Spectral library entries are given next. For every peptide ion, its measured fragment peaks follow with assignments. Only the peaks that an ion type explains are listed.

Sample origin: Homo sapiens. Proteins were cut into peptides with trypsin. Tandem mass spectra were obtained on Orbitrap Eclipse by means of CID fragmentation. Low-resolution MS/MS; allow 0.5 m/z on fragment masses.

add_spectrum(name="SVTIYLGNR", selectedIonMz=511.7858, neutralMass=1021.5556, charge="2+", mass=[159.10, 187.17, 288.16, 289.18, 346.19, 373.25, 383.21, 401.28, 418.81, 459.23, 460.17, 502.94, 546.23, 564.25, 622.27, 623.26, 659.31, 660.31, 677.36, 678.35, 718.39, 734.41, 735.40, 736.37, 836.42, 837.38], y=[12, 18, 14, 11, 62, 5, 33, 26, 58, 35, 6, 100, 10, 16, 97, 18, 24, 7, 36, 7, 5, 7, 28, 7, 98, 26], label=["a2", "b2", "b3", "y2", "y3", "a4", "b4-18", "b4", "y7^2", "y4", "y4 isotope", "parent-18^2", "b5-18", "b5", "y5", "y5 isotope", "b6-18", "b6-18 isotope", "b6", "b6 isotope", "y6-17", "b7", "y6", "y6 isotope", "y7", "y7 isotope"])
Probability correct: 99%